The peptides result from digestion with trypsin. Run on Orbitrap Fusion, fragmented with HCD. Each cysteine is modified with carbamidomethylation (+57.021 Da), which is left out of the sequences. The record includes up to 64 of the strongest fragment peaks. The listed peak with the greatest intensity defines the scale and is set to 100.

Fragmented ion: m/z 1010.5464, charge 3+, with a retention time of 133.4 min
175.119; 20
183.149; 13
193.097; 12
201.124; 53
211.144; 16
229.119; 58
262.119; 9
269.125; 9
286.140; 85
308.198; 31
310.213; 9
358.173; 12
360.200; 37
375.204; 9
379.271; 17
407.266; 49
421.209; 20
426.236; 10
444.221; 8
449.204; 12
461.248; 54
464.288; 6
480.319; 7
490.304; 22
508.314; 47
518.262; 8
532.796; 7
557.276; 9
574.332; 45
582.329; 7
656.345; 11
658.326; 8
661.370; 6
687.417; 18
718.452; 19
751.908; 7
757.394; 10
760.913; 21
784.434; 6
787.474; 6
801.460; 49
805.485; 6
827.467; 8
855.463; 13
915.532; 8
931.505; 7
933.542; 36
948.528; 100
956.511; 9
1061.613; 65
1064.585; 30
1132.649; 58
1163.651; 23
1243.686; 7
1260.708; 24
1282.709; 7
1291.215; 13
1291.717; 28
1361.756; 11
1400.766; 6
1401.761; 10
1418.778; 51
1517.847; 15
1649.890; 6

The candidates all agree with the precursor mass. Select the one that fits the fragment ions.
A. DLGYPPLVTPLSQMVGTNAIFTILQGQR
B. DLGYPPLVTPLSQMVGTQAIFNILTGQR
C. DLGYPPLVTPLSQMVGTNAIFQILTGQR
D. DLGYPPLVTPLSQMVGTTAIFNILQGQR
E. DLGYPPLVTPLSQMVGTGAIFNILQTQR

The answer is B.

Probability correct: 99%
Annotation:
y(1): 175.119
internal-PL-CO: 183.149
a(2): 201.124
internal-PL: 211.144
b(2): 229.119
internal-FN: 262.119
b(3): 286.140
internal-PPL: 308.198
internal-PLV: 310.213
internal-GTQA: 358.173
y(3): 360.200
internal-IFN: 375.204
internal-PPLV: 407.266
a(4): 421.209
internal-PLSQ: 426.236
y(4)-NH3: 444.221
b(4): 449.204
y(4): 461.248
internal-PPLVT: 508.314
internal-PLSQM: 557.276
y(5): 574.332
internal-PLSQMV: 656.345
y(6): 687.417
y(7)-NH3: 784.434
y(7): 801.460
a(8): 827.467
b(8): 855.463
y(8)-NH3: 931.505
y(8): 948.528
b(9): 956.511
y(9): 1061.613
y(10): 1132.649
y(11)-NH3: 1243.686
y(11): 1260.708
y(24)-NH3^2+: 1282.709
y(24)^2+: 1291.215
y(24)^2+ iso1: 1291.717
y(12): 1361.756
y(13)-H2O: 1400.766
y(13)-NH3: 1401.761
y(13): 1418.778
y(14): 1517.847